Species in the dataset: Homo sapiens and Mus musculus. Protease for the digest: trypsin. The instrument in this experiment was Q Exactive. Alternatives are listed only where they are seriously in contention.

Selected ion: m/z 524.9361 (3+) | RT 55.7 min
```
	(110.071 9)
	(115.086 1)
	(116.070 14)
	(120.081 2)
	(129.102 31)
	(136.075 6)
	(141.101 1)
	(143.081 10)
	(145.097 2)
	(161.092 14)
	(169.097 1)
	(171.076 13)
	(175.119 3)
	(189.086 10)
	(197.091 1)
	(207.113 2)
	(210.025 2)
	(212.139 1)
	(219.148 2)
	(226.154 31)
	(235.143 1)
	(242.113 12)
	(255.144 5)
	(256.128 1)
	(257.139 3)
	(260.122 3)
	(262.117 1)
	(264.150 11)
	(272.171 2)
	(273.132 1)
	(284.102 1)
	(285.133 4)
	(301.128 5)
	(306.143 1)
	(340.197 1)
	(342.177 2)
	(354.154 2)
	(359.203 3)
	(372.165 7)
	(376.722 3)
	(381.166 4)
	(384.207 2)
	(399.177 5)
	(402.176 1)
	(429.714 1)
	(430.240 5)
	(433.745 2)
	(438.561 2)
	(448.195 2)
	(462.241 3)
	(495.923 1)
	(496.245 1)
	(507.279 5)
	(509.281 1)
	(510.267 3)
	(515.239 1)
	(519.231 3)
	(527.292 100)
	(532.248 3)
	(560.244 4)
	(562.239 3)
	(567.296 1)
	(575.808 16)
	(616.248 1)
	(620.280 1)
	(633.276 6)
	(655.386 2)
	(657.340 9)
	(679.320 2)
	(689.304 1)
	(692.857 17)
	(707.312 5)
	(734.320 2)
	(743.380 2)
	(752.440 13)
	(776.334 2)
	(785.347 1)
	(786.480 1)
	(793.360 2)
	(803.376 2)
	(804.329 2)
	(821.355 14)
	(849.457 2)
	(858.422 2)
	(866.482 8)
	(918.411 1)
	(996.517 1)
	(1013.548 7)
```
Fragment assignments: 175.12 (y1) | 272.17 (y2) | 359.20 (y3) | 430.24 (y4) | 527.29 (y5) | 264.15 (y5++) | 655.39 (y6) | 752.44 (y7) | 376.72 (y7++) | 866.48 (y8) | 433.75 (y8++) | 1013.55 (y9) | 507.28 (y9++) | 575.81 (y10++) | 657.34 (y11++) | 438.56 (y11+++) | 692.86 (y12++) | 462.24 (y12+++) | 743.38 (y13++) | 495.92 (y13+++) | 189.09 (b2) | 260.12 (b3) | 560.24 (b5) | 707.31 (b6) | 821.36 (b7) | 918.41 (b8) | 255.14 (y2-NH3) | 342.18 (y3-NH3) | 207.11 (y4-NH3++) | 509.28 (y5-H2O) | 510.27 (y5-NH3) | 849.46 (y8-NH3) | 996.52 (y9-NH3) | 567.30 (y10-NH3++) | 171.08 (b2-H2O) | 242.11 (b3-H2O) | 689.30 (b6-H2O) | 804.33 (b7-NH3) | 402.18 (b7-H2O++) | 515.24 (b9-NH3++) | 161.09 (a2) | 532.25 (a5) | 679.32 (a6) | 793.36 (a7) | 141.10 (PA-CO internal) | 169.10 (PA internal) | 226.15 (PK internal) | 256.13 (PAS internal) | 257.14 (HF-CO internal) | 262.12 (FN internal) | 273.13 (YH-CO internal) | 285.13 (HF internal) | 301.13 (YH internal) | 340.20 (NPK internal) | 372.17 (AYH internal) | 399.18 (HFN internal) | 448.20 (YHF internal) | 519.23 (AYHF internal) | 562.24 (YHFN internal) | 110.07 (Imm-H) | 120.08 (Imm-F) | 136.08 (Imm-Y)
Likeliest peptide: STAYHFNPKPASPR [0.99]
Modified residues: none; Bonds covered: 13 of 13; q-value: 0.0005; Precursor neutral mass: 1571.786 Da